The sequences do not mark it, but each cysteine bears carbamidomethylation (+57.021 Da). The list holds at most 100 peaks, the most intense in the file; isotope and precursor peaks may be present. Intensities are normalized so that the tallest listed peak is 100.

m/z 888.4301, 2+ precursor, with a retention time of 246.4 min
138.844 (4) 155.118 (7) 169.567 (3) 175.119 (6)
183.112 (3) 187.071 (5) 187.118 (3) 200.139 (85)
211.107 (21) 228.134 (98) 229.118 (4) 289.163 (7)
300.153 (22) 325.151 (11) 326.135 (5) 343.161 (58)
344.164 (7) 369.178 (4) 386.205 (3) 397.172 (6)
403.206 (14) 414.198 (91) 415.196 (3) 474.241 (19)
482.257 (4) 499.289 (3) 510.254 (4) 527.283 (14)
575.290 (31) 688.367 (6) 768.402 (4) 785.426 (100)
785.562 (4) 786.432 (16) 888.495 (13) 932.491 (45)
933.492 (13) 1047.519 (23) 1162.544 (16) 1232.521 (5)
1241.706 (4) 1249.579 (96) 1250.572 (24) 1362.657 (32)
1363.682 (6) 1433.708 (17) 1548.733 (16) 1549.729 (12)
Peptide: NLDAISDDFPITANNR
Estimated probability: 99%
Elemental formula: C75H118N22O28; Theoretical neutral mass: 1774.8486 Da; Mass error: -1.7 ppm; Share of listed intensity explained: 94%; Backbone bonds with an ion: 14 of 15; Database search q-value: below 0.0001; From protein: T-complex protein 1 subunit epsilon (TRIADDRAFT_37252, B3RQ14); Location: 148-163; Measured neutral mass: 1774.846 Da
Fragment ions:
175.119: y1 +R
289.163: y2 +N
403.206: y3 +N
474.241: y4 +A
575.290: y5 +T
688.367: y6 +I
785.426: y7 +P
932.491: y8 +F
1047.519: y9 +D
1162.544: y10 +D
1249.579: y11 +S
1362.657: y12 +I
1433.708: y13 +A
1548.733: y14 +D
228.134: b2 +NL
343.161: b3 +D
414.198: b4 +A
527.283: b5 +I
768.402: y7-NH3
211.107: b2-NH3
325.151: b3-H2O
326.135: b3-NH3
397.172: b4-NH3
510.254: b5-NH3
200.139: a2
386.205: a4
499.289: a5
187.071: internal DA
229.118: internal LD
300.153: internal LDA
344.164: b3 13C
786.432: y7 13C
933.492: y8 13C
1250.572: y11 13C
1549.729: y14 13C

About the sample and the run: Material from Trichoplax sp. H2 was analysed. Conditions of this sample: material: whole animals. The proteins had been digested by trypsin. The spectra come from Q Exactive, and fragmentation was by HCD.